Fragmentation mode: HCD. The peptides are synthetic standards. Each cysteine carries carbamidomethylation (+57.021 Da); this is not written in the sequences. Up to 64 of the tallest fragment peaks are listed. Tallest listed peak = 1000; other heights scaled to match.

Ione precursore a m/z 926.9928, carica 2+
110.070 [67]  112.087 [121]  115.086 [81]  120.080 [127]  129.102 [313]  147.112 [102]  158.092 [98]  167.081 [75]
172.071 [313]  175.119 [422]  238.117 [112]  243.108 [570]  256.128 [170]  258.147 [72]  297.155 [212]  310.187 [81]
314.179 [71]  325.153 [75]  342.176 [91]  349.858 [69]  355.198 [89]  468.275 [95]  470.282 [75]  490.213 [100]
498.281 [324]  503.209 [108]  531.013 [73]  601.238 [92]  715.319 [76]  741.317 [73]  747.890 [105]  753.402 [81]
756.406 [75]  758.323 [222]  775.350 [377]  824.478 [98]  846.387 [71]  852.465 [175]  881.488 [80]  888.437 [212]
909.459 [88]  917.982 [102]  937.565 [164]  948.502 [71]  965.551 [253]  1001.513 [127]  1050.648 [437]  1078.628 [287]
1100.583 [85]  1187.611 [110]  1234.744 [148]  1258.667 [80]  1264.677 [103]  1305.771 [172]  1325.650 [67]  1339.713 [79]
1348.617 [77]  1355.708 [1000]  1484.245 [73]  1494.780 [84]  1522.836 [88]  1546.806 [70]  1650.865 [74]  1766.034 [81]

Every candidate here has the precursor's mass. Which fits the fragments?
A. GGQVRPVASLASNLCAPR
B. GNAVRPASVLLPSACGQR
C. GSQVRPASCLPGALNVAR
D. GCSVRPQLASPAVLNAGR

Choose B, GNAVRPASVLLPSACGQR. Tally of matched b and y ions: 11 for A, 17 for B, 1 for C and 1 for D.

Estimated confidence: 0.99
Marked peaks:
- 112.09: R-NH3 immonium
- 158.09: y1-NH3
- 172.07: b2
- 175.12: y1
- 238.12: internal-PAS-H2O
- 243.11: b3
- 256.13: internal-PAS
- 314.18: a4
- 325.15: b4-NH3
- 342.18: b4
- 355.20: internal-PASV
- 470.28: a5
- 498.28: b5
- 503.21: y4-NH3
- 601.24: internal-PSACGQ
- 747.89: y14-NH3++
- 753.40: b8
- 756.41: y14++
- 758.32: y7-NH3
- 775.35: y7
- 824.48: a9
- 852.47: b9
- 888.44: y8
- 917.98: prec-H2O++
- 965.55: b10
- 1001.51: y9
- 1078.63: b11
- 1100.58: y10
- 1187.61: y11
- 1258.67: y12
- 1355.71: y13
- 1494.78: y14-NH3